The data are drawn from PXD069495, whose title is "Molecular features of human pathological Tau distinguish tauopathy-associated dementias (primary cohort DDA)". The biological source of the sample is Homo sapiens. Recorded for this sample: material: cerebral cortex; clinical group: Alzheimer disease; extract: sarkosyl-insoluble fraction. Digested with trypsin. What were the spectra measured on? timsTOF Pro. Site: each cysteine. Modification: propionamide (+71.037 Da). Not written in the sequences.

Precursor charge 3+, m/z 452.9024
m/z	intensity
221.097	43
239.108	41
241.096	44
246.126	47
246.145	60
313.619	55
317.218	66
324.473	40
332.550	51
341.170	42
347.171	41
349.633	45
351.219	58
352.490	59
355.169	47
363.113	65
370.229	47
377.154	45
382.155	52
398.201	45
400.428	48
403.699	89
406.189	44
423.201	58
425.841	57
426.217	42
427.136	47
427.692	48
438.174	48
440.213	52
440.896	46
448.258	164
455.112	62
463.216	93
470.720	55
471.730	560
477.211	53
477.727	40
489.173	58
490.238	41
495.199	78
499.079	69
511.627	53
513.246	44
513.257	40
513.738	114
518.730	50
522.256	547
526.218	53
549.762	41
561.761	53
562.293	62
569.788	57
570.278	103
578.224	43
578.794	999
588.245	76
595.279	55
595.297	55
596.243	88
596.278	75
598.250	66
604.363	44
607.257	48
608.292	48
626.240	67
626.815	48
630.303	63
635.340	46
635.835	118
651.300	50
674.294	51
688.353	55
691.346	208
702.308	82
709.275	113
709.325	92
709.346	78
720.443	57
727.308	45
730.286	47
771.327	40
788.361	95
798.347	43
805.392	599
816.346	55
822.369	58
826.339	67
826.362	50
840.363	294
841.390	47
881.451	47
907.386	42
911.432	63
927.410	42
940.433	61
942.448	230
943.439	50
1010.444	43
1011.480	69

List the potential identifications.
SLLTHNENMVAK (confidence 0.99)

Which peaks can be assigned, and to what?
  317.218 y3
  448.258 y4
  562.293 y5
  691.346 y6
  805.392 y7
  942.448 y8
  471.730 y8(2+)
  522.256 y9(2+)
  578.794 y10(2+)
  635.340 y11(2+)
  398.201 b7(2+)
  570.278 b10(2+)
  788.361 y7-NH3
  463.216 y8-NH3(2+)
  513.246 y9-H2O(2+)
  513.738 y9-NH3(2+)
  569.788 y10-H2O(2+)
  626.815 y11-NH3(2+)
  561.761 b10-NH3(2+)
  489.173 internal-NENM
  495.199 internal-HNEN

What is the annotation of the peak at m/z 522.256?
At m/z 522.256 the ion is y9(2+), which denotes the last 9 residues (THNENMVAK), charge 2+.

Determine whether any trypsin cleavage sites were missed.
No site was missed.

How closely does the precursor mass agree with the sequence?
The m/z calculates to 452.9029, so the error is -1.0 ppm.

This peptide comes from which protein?
Large ribosomal subunit protein uL1 (RPL10A, P62906), residues 136 to 147.